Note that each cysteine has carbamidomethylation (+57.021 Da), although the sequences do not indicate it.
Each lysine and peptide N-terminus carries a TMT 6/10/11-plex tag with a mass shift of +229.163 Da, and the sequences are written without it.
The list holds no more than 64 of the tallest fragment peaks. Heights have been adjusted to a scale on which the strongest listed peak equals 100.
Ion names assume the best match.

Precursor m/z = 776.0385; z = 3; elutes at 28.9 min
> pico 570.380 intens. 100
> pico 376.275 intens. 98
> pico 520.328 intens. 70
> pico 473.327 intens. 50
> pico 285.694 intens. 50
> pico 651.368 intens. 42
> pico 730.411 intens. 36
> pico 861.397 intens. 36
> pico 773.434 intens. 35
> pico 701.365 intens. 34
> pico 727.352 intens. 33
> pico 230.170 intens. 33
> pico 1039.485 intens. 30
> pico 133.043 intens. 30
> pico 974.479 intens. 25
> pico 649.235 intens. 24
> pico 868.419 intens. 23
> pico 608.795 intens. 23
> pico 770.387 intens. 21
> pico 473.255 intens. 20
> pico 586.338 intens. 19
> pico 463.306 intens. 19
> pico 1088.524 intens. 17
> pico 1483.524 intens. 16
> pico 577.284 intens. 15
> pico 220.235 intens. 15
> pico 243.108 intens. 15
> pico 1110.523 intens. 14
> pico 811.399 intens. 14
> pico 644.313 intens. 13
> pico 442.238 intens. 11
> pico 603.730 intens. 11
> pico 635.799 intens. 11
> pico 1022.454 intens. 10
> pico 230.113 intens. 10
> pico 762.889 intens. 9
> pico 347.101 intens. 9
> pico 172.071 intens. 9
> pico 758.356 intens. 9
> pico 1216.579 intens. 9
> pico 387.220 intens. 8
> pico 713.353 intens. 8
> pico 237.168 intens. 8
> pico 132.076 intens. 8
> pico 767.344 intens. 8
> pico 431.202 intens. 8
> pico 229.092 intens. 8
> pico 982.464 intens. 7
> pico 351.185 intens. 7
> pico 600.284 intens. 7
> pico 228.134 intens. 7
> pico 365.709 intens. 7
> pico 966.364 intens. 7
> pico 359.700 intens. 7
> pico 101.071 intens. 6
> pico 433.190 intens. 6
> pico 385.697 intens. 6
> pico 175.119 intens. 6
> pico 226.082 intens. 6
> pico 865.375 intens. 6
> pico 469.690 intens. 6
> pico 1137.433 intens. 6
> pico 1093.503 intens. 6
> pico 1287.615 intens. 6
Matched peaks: 101.07 imm Q, 133.04 imm C(cam), 172.07 internal-GN, 228.13 internal-LN, 229.09 internal-GNG, 230.17 whole tag, 243.11 internal-NQ, 376.28 y1, 463.31 y2, 473.26 b3, 520.33 y3, 586.34 b4, 651.37 y4, 701.37 b5, 811.40 y5, 861.40 b6, 868.42 y6, 974.48 b7, 982.46 y7, 1022.45 y8-NH3, 1039.49 y8, 1088.52 b8, 1093.50 y9-NH3, 1110.52 y9, 1216.58 b9, 1287.62 b10
Plausible peptides:
1. GADIDCLNQAGNGCMGSK (confidence 99%)
Chemical formula: C87[13C]8H158N26[15N]2O33S3
Calculated mass: 2325.0917 Da
Mass error: +0.8 ppm
Intensity explained: 49%

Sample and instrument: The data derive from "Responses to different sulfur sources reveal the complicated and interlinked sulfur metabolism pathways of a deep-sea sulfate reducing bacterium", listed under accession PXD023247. Organism of origin: Oceanidesulfovibrio marinus. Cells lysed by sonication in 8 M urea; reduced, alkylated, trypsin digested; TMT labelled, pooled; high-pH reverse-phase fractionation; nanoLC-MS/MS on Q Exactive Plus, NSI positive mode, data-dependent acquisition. Experimental condition: run type: fraction series; strain: CS1; material: cells. Digest: trypsin. Acquisition details: instrument Q Exactive Plus, fragmentation HCD.